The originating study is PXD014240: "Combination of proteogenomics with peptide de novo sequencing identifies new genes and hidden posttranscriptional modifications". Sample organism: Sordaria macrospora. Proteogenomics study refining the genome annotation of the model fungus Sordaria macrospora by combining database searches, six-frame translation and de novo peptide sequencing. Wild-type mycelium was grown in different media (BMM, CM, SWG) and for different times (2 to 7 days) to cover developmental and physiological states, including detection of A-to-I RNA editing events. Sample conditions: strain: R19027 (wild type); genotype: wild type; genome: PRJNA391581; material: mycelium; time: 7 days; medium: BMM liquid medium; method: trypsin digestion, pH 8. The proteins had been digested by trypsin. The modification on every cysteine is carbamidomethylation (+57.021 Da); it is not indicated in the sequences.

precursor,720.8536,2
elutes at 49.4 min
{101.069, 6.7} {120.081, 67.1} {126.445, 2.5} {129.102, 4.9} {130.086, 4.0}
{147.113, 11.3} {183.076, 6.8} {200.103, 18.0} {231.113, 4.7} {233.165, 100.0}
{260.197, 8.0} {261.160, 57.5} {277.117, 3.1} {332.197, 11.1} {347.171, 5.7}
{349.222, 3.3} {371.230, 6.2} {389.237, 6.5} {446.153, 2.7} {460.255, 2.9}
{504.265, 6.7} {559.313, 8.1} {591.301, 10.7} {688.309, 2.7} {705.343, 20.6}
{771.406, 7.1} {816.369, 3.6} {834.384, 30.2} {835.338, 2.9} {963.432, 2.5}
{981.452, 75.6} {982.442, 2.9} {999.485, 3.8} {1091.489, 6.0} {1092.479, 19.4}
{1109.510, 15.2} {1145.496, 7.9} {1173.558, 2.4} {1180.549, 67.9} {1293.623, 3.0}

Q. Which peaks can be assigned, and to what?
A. 147.113 = y1; 260.197 = y2; 389.237 = y3; 504.265 = y4; 591.301 = y5; 705.343 = y6; 834.384 = y7; 981.452 = y8; 1109.510 = y9; 1180.549 = y10; 1293.623 = y11; 261.160 = b2; 332.197 = b3; 460.255 = b4; 129.102 = y1-H2O; 130.086 = y1-NH3; 371.230 = y3-H2O; 688.309 = y6-NH3; 816.369 = y7-H2O; 1092.479 = y9-NH3; 233.165 = a2; 200.103 = int. AQ; 277.117 = int. FE; 347.171 = int. AQF; 446.153 = int. ENSD; 101.069 = imm Q; 120.081 = imm F

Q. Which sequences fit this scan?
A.
1. FLAQFENSDEIK - secure

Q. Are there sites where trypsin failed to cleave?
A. None present.

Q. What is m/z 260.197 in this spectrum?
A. m/z 260.197 represents y2, namely the last 2 residues (IK), charge 1+.